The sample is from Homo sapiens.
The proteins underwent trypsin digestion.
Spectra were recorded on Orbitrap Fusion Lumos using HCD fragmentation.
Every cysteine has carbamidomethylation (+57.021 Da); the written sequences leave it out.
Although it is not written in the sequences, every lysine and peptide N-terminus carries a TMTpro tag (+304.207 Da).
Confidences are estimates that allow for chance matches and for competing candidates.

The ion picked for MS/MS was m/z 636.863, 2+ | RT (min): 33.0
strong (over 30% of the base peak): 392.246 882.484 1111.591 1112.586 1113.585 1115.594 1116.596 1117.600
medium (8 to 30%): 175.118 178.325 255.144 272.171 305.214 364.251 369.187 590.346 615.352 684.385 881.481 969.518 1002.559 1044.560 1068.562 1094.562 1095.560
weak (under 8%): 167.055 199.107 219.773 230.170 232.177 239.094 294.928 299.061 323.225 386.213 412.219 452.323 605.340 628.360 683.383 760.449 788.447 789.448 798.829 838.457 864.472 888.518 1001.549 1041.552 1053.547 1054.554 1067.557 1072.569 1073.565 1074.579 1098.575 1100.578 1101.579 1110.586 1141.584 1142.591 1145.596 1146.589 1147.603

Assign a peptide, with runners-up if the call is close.
* SPTPTVNPR (99%)

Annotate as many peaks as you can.
  175.12 y_1
  255.14 y_2-NH3
  272.17 y_2
  305.21 tag ion
  364.25 a_1
  369.19 y_3-NH3
  386.21 y_3
  392.25 b_1
  590.35 b_3
  683.38 y_6
  760.45 a_5
  788.45 b_5
  881.48 y_8
  1001.55 b_7